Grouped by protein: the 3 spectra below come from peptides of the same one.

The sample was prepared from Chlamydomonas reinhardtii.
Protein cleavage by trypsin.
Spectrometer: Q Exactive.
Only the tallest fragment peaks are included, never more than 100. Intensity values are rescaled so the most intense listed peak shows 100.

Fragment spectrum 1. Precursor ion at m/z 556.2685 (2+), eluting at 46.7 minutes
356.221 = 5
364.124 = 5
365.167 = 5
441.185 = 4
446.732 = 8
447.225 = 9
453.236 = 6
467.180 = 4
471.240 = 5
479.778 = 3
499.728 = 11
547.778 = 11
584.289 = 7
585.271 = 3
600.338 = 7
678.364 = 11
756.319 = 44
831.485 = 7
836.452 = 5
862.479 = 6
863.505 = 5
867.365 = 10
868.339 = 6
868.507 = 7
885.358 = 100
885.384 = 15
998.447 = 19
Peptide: LIEGDMMFR (confidence 0.99)
Ions assigned: 356.221 -> b3, 453.236 -> y3, 499.728 -> y8^2, 756.319 -> y6, 867.365 -> y7-18, 868.339 -> y7-17, 885.358 -> y7, 998.447 -> y8

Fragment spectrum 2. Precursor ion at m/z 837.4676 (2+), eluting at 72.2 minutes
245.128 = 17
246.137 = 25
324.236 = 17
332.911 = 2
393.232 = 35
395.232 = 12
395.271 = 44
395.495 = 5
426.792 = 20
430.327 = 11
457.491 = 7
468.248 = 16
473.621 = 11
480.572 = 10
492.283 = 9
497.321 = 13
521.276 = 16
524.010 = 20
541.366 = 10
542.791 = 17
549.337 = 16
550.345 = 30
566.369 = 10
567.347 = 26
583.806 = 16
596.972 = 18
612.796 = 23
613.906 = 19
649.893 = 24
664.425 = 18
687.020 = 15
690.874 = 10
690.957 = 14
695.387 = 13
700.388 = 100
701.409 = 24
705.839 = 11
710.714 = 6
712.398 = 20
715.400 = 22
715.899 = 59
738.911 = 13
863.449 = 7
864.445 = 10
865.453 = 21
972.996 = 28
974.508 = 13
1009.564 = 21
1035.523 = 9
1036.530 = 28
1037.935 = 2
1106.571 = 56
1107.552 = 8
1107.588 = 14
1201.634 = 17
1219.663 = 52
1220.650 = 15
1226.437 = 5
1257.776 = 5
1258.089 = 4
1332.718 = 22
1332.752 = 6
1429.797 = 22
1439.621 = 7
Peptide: LMPILATAYGLHFAR (confidence 0.99)
Ions assigned: 245.128 -> b2, 393.232 -> y3, 550.345 -> b5-18, 567.347 -> int. PILATA, 700.388 -> y6, 715.400 -> y13^2, 863.449 -> y7, 1035.523 -> y9, 1106.571 -> y10, 1201.634 -> y11-18, 1219.663 -> y11, 1332.752 -> y12, 1429.797 -> y13

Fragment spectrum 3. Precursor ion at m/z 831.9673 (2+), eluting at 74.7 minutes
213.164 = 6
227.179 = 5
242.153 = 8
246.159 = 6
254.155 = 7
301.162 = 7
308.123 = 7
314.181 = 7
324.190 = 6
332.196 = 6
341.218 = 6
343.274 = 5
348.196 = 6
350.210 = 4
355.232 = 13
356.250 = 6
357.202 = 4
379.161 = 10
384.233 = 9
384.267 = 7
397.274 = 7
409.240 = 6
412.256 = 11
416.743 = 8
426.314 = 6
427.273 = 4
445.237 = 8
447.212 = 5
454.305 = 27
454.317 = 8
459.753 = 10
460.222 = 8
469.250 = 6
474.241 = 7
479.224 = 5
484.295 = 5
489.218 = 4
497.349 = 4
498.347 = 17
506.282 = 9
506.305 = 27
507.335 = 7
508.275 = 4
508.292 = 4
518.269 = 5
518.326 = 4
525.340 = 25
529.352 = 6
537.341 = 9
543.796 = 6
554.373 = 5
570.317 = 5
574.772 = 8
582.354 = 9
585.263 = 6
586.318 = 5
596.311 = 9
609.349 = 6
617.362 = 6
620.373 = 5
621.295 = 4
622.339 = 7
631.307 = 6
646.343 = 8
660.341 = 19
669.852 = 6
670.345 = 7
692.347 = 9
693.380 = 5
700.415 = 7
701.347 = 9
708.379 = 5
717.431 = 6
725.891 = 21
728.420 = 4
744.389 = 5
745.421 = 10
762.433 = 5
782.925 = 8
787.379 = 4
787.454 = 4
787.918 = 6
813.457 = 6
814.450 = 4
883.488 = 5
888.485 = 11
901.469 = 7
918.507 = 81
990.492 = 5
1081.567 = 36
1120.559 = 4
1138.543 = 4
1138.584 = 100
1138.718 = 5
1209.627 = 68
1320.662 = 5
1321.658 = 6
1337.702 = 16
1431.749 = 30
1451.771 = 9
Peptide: VILQAGYSPLDFLAR (confidence 0.99)
Ions assigned: 213.164 -> b2, 246.159 -> y2, 308.123 -> int. GYS, 332.196 -> int. FLA, 355.232 -> int. ILQ, 379.161 -> int. AGYS, 454.305 -> b4, 459.753 -> y8^2, 506.305 -> y4, 507.335 -> b5-18, 525.340 -> b5, 582.354 -> b6, 596.311 -> y11-18^2, 660.341 -> y12-18^2, 717.431 -> a7, 725.891 -> y13^2, 745.421 -> b7, 813.457 -> y7-18, 814.450 -> b8-18, 901.469 -> y8-17, 918.507 -> y8, 1081.567 -> y9, 1120.559 -> y10-18, 1138.584 -> y10, 1209.627 -> y11, 1320.662 -> y12-17, 1321.658 -> y12-17+i, 1337.702 -> y12

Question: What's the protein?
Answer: Acyl-coenzyme A oxidase (CHLRE_05g232002v5, A0A2K3DRX6).

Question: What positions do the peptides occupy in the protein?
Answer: VILQAGYSPLDFLAR (84-98), LMPILATAYGLHFAR (381-395), LIEGDMMFR (613-621).

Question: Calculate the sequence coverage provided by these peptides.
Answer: Covered: 39 of 693 residues = 6%.